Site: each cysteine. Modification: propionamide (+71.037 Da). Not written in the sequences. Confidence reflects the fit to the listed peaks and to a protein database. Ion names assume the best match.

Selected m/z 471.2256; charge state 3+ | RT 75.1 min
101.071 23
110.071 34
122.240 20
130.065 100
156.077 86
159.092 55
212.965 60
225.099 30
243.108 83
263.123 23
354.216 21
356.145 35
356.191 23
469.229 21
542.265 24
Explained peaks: 156.077 y1 +H, 243.108 y2 +S, 356.191 y3 +L, 542.265 y4 +W, 469.229 b4, 225.099 y2-H2O, 356.145 internal-PEE, 101.071 imm Q, 110.071 imm H, 159.092 imm W
Hits:
#1 LPEEWSQWLSH - almost certain, 99%
Elemental formula: C66H90N16O19; Monoisotopic mass: 1410.6568 Da; Mass error: -1.3 ppm; Intensity explained: 65%; Cleavages seen: 5 of 10; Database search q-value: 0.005; From protein: Heat shock protein beta-1 (HSPB1, Q3T149); Location: 39-49; Taxon: Bos taurus; Precursor neutral mass: 1410.655 Da; Order not shown by the fragments: L1-E4, W5-Q7

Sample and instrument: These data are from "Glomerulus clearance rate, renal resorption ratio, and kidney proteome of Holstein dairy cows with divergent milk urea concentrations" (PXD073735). The sample material stems from Bos taurus. Enzyme: trypsin. The measurements were made on Q Exactive HF.